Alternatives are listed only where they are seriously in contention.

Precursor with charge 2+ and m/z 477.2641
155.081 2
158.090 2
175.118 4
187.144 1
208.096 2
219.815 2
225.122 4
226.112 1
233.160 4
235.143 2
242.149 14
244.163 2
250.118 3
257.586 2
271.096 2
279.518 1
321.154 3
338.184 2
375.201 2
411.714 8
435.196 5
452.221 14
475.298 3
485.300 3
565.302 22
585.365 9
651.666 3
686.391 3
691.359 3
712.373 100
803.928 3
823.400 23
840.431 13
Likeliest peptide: LQFINYR - 0.99
Mods: none | Chemical formula: C45H68N12O11 | Calculated monoisotopic mass: 952.5131 Da | Precursor mass error: +0.6 ppm | Share of listed intensity explained: 78% | Backbone bonds with an ion: 6 of 6 | Cleavage: one end was not made by the enzyme | Residues the ladder does not order: none
Fragment annotation: y1 175.118, y2 338.184, y3 452.221, y4 565.302, y5 712.373, y6 840.431, b2 242.149, y1-NH3 158.090, y2-NH3 321.154, y3-NH3 435.196, y6-NH3 823.400, b2-NH3 225.122, internal FIN 375.201

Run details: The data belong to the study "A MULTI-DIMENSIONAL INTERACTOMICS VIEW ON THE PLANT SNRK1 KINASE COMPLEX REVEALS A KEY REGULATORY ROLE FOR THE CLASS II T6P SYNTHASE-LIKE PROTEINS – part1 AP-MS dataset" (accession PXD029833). Sample from Arabidopsis thaliana. Digestion enzyme: trypsin.